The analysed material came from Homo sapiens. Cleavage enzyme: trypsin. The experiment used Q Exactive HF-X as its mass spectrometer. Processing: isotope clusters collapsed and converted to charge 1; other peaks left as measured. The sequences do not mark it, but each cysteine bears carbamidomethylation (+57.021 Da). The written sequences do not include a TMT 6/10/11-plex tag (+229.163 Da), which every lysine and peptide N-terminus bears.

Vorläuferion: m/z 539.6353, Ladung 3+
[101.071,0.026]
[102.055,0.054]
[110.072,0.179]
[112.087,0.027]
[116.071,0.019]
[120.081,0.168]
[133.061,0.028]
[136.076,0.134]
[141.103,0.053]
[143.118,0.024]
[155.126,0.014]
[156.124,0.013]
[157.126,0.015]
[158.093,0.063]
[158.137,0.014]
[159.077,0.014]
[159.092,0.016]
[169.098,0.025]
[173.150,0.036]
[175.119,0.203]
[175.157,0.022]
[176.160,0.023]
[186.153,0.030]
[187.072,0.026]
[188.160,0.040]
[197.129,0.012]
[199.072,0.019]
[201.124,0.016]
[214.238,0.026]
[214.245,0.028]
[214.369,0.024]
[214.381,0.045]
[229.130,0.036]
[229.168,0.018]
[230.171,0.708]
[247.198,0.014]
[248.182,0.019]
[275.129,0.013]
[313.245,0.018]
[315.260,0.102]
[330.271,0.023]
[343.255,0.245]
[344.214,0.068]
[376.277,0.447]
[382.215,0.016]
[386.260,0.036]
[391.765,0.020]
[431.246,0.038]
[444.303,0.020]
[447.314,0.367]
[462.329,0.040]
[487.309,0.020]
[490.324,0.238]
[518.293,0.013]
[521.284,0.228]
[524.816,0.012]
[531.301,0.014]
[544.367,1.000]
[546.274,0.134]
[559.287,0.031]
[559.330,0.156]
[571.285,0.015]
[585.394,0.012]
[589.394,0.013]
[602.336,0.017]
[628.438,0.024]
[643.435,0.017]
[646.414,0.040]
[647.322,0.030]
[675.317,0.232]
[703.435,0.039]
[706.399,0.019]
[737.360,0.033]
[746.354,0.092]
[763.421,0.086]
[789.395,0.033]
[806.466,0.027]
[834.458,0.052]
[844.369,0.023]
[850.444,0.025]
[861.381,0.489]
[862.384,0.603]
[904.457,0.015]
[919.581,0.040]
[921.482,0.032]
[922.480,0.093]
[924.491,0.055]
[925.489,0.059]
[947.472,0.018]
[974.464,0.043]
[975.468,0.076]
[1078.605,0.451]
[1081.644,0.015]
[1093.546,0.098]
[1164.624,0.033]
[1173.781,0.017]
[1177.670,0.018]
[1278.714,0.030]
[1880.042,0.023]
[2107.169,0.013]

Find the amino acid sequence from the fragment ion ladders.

Precursor record: m/z 539.6353 | charge 3+ | neutral mass 1615.884 Da.

y ions read from the C-terminal end; the starting point is water plus a proton (19.018):
y1 376.277: +357.259 = K(+229.16)
y2 447.314: +71.037 = A
y3 544.367: +97.053 = P
y4 643.435: +99.068 = V
Final y -> MH+: 973.46 = a stretch that the mass alone does not identify

b series from the N-terminal end, starting value H+ (1.007):
b1 344.214: +343.207 = N with the terminal +229.16
b2 431.246: +87.032 = S
b3 546.274: +115.028 = D
b4 675.317: +129.043 = E
b5 746.354: +71.037 = A
b6 861.381: +115.027 = D
b7 974.464: +113.083 = L/I

Matched to NSDEADLVPAK, 1615.882 Da calc. The ladders do not distinguish L from I.

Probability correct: 99%
Fragment assignments:
102.06	imm(E)
230.17	tag ion
344.21	b1
376.28	y1
431.25	b2
447.31	y2
544.37	y3
546.27	b3
643.44	y4
647.32	a4
675.32	b4
746.35	b5
861.38	b6
974.46	b7